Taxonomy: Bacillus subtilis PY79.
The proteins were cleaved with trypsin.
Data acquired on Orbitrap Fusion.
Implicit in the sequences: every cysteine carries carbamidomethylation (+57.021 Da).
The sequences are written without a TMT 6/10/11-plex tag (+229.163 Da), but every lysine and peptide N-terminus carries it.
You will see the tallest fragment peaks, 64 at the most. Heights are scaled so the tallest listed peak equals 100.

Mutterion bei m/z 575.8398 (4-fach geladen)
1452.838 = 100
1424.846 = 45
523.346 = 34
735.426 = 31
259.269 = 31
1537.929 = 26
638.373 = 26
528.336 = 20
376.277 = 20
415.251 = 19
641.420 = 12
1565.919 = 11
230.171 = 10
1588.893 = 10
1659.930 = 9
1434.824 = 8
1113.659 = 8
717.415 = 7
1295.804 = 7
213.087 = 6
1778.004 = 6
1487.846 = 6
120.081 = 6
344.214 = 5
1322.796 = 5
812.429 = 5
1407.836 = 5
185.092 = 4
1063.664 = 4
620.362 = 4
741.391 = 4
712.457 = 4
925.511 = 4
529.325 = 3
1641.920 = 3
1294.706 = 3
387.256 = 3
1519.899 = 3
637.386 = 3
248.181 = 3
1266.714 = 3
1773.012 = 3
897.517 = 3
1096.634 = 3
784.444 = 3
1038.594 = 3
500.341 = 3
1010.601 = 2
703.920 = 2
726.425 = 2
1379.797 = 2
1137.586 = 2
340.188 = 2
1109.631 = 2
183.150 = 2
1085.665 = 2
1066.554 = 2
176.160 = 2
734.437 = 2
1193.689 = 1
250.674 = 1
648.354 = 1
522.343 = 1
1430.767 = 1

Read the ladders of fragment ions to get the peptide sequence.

Neutral mass 2299.330 Da (precursor m/z 575.8398, 4+).

From the C-terminus, the y series, with water plus one proton (19.018) as its origin:
y1 376.277: +357.259 = K(+229.16)
y2 523.346: +147.069 = F
y3 638.373: +115.027 = possibly D
y4 735.426: +97.053 = P
y(n) 1487.846: +752.420 = a stretch of undetermined residues
y(n) 1588.893: +101.047 = T
y(n) 1659.930: +71.037 = A
y(n) 1773.012: +113.082 = L/I
What remains between the final y ion and the whole peptide (MH+)? 527.33 = a stretch of undetermined residues

b series | from N-terminus | start H+ (1.007):
b1 344.214: +343.207 = N with the terminal +229.16
b2 415.251: +71.037 = A
b3 528.336: +113.085 = L/I
b4 641.420: +113.084 = L/I
b5 712.457: +71.037 = A
b(n) 1113.659: +401.202 = a stretch of undetermined residues
b(n) 1452.838: +339.179 = a stretch of undetermined residues
b(n) 1565.919: +113.081 = L/I
b(n) 1778.004: +212.085 = a gap, perhaps D + P
(MH+ - H2O) less the final b ion: 504.32 = a gap, perhaps F + K(+229.16)

b 1113.659 plus y 1487.846 differs from the neutral mass plus two protons by 300.16 = a stretch of undetermined residues

These steps get as far as NALLAT<gap 300.16><gap 339.179>LP<gap 115.027>FK, leaving the gaps open. Any L could be I.

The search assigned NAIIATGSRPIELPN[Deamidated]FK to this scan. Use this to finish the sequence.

Gap 300.16 -> GSR (300.155)
Gap 339.179 -> PIE (339.179)
Gap 115.027 -> N[Deamidated] (115.027)
The peptide's calculated mass is 2299.331 Da.

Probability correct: 98%
Peak annotations:
b12 1452.838
a12 1424.846
y2 523.346
y4 735.426
a13 1537.929
y3 638.373
b3 528.336
y1 376.277
b2 415.251
b4 641.420
b13 1565.919
tag ion 230.171
y12 1588.893
y13 1659.930
b12-H2O 1434.824
b9 1113.659
y4-H2O 717.415
internal-PN[Deamidated] 213.087
b15 1778.004
y11 1487.846
Imm-F 120.081
b1 344.214
internal-PN[Deamidated]-CO 185.092
y3-H2O 620.362
b5 712.457
y13-H2O 1641.920
a2 387.256
y14 1773.012
b9-NH3 1096.634
a3 500.341
internal-PIE 340.188
a9 1085.665
b10-NH3 1193.689